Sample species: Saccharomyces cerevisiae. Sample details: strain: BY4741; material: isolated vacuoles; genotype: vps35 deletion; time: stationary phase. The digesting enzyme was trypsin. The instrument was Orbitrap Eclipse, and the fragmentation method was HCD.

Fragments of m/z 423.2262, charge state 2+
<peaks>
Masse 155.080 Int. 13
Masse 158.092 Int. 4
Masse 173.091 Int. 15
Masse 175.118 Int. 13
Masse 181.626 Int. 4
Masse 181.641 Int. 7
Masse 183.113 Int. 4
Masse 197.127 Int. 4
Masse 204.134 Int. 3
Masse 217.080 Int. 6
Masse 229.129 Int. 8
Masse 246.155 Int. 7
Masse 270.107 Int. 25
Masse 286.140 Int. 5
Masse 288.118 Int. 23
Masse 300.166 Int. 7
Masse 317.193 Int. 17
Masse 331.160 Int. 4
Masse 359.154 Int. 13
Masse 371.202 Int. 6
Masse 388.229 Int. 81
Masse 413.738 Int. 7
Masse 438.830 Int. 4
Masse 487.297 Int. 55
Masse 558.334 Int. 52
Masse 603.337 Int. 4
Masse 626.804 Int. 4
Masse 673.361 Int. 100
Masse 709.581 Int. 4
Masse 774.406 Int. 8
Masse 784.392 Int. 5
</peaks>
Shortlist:
1) ATDAVAAAR (99%)
Mods: none
Chemical formula: C34H60N12O13
Error: -2.9 ppm
Intensity explained: 90%
Cleavages seen: 8 of 8
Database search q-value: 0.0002
Protein: Alpha-soluble NSF attachment protein (SEC17, P32602)
Residues: 212-220
Neutral mass: 844.438 Da
Termini: one end was not made by the enzyme
Order taken from the database: none
Fragment matches:
- b2-H2O+, 155.080
- y1-NH3+, 158.092
- b2+, 173.091
- y1+, 175.118
- int(TD), 217.080
- y2-NH3+, 229.129
- y2+, 246.155
- b3-H2O+, 270.107
- int(DAV), 286.140
- b3+, 288.118
- y3-NH3+, 300.166
- y3+, 317.193
- a4+, 331.160
- b4+, 359.154
- y4-NH3+, 371.202
- y4+, 388.229
- y5+, 487.297
- y6+, 558.334
- y7+, 673.361
- y8+, 774.406